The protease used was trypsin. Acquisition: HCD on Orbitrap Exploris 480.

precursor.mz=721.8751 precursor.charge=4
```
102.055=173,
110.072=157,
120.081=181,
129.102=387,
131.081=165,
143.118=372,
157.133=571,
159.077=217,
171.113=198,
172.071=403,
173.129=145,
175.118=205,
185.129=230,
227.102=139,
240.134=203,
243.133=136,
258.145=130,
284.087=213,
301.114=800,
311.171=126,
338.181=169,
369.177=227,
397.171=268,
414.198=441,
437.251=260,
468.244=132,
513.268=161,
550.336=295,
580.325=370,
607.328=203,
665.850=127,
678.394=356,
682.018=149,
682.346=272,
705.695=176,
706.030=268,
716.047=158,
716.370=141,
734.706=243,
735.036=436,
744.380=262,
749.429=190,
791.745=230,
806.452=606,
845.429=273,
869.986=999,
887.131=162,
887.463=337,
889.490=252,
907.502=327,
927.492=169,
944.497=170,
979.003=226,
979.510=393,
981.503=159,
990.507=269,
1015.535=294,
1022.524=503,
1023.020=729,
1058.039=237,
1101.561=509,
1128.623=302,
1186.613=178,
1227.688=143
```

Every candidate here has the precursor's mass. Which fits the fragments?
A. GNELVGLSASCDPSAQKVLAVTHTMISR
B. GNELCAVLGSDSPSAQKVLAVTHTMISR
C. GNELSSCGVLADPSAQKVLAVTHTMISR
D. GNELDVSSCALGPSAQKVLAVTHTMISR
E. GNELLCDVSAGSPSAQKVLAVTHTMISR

Choice A (GNELVGLSASCDPSAQKVLAVTHTMISR).

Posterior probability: 99%
Peak identities: 175.118 y1 +R | 607.328 y5 | 744.380 y6 +H | 845.429 y7 +T | 944.497 y8 +V | 1015.535 y9 +A | 1128.623 y10 +L | 1227.688 y11 +V | 678.394 y12 2+ +K | 869.986 y16 2+ | 580.325 y16 3+ | 927.492 y17 2+ +D | 979.003 y18 2+ +C | 1022.524 y19 2+ +S | 682.018 y19 3+ | 1058.039 y20 2+ +A | 705.695 y20 3+ | 1101.561 y21 2+ +S | 734.706 y21 3+ | 1186.613 y23 2+ +GL | 172.071 b2 +GN | 301.114 b3 +E | 414.198 b4 +L | 513.268 b5 +V | 284.087 b3-NH3 | 397.171 b4-NH3 | 131.081 internal-SA-CO | 143.118 internal-GL-CO | 159.077 internal-SA | 171.113 internal-GL | 240.134 internal-GLS-H2O | 243.133 internal-EL | 258.145 internal-GLS | 102.055 Imm-E | 110.072 Imm-H | 682.346 y19 3+ iso1 | 706.030 y20 3+ iso1 | 735.036 y21 3+ iso1 | 979.510 y18 2+ iso1 | 1023.020 y19 2+ iso1
Further peaks fit a co-eluting peptide: AIDTLKLEGDEATGAQIVYR (3+), giving 185.129 b2 | 338.181 y2 | 437.251 y3 | 550.336 y4 | 749.429 y6 | 806.452 y7 | 907.502 y8